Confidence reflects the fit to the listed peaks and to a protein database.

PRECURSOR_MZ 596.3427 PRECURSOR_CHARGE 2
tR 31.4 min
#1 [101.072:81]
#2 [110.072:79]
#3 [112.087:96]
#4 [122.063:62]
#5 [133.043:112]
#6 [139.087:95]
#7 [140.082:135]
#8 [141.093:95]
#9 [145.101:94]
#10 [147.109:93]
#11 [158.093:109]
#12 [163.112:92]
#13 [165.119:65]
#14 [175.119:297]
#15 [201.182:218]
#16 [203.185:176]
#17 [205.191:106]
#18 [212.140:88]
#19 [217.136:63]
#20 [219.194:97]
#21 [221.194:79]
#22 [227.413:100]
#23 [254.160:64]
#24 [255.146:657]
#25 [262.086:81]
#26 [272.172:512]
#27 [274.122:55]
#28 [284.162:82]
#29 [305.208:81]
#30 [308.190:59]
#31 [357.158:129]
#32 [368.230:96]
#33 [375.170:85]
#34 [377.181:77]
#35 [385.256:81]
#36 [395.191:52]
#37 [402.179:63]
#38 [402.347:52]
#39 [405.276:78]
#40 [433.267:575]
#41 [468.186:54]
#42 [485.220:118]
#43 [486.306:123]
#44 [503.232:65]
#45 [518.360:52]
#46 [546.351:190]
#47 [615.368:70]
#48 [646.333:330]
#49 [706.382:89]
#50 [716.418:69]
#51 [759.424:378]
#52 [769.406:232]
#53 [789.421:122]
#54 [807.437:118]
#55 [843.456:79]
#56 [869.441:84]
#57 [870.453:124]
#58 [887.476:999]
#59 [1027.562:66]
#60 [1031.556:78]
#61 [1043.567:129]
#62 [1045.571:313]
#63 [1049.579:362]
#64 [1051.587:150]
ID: (itraq8)-QLC(cam)TIPR
Conf.: high, 99%
Mods: an iTRAQ 8-plex tag on the N-terminus and carbamidomethylation on C3; Chemical formula: C44[13C]7H90N15[15N]O14S; Precursor error: -3.3 ppm; Backbone bonds with an ion: 6 of 6; Measured neutral mass: 1190.671 Da
Matched peaks: 101.072 imm Q, 112.087 imm R-NH3, 133.043 imm C(cam), 158.093 y1-NH3, 175.119 y1, 254.160 y2-H2O, 255.146 y2-NH3, 272.172 y2, 357.158 int LC(cam)T-H2O, 368.230 y3-NH3, 375.170 int LC(cam)T, 385.256 y3, 405.276 a1, 433.267 b1, 486.306 y4, 518.360 a2, 546.351 b2, 646.333 y5, 706.382 b3, 759.424 y6, 789.421 b4-H2O, 807.437 b4

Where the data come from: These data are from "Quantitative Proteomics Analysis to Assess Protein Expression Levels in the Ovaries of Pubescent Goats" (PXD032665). The sample was prepared from Capra hircus. Sample details: strain: Anhui white goat; material: ovary; itraq mix: prepubertal and pubertal ovaries. Proteolytic enzyme: trypsin. These spectra were measured on Q Exactive HF.